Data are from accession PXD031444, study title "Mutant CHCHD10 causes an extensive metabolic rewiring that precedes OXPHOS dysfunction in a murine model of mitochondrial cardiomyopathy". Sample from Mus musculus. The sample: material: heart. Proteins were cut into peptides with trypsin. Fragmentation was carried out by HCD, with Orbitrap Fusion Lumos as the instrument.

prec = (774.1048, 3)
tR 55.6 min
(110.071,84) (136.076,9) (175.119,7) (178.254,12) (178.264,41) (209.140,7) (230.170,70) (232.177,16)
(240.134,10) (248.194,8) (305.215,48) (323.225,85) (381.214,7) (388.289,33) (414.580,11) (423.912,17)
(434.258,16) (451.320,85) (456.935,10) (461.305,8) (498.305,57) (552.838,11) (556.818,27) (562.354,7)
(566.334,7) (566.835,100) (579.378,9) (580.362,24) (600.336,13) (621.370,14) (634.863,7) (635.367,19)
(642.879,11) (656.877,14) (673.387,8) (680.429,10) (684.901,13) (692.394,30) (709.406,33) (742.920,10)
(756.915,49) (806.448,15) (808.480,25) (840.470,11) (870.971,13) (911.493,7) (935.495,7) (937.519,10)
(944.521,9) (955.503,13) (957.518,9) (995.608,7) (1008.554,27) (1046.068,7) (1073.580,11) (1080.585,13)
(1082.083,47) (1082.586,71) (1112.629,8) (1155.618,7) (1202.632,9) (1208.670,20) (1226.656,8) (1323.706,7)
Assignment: (tmtpro)-EMK(tmtpro)DSLAEVEEK(tmtpro) [0.99]
Theoretical neutral mass: 2319.2813 Da | Precursor mass error: +4.8 ppm | Intensity explained: 35% | Neutral mass: 2319.293 Da | Order not shown by the fragments: M2-K3
Interpreted peaks:
  305.215 tag ion
  434.258 b1+
  451.320 y1+
  556.818 b4++
  562.354 y2-H2O+
  580.362 y2+
  600.336 b5++
  635.367 K(tmtpro)DS internal
  656.877 b6++
  692.394 b7++
  709.406 y3+
  756.915 b8++
  806.448 b9++
  808.480 y4+
  870.971 b10++
  935.495 b11++
  937.519 y5+
  1008.554 y6+
  1112.629 b4+
  1208.670 y8+
  1323.706 y9+